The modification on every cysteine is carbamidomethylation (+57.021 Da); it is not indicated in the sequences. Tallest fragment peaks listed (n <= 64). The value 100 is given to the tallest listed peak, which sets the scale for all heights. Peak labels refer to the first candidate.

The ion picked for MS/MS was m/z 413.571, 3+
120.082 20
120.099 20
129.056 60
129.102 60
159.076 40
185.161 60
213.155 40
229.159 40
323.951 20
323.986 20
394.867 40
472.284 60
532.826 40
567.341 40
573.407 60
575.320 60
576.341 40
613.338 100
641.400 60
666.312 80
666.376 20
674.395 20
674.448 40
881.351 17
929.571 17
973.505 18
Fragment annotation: b6 at 666.312 | y1-18 at 129.102 | y5 at 573.407 | y9^2+ at 532.826 | y10-18^2+ at 567.341 | y10^2+ at 576.341 | y6 at 674.448 | Imm-F at 120.082
Peptide call: SSDKFTLVTLK
How sure: fairly high
Explained intensity: 35%
Precursor neutral mass: 1237.691 Da
Order not shown by the fragments: D3-F5, L7-K11

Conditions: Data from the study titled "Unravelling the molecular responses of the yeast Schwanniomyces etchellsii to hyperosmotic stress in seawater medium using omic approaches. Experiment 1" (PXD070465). Peptides were produced with trypsin as the protease. MS used: TripleTOF 6600+.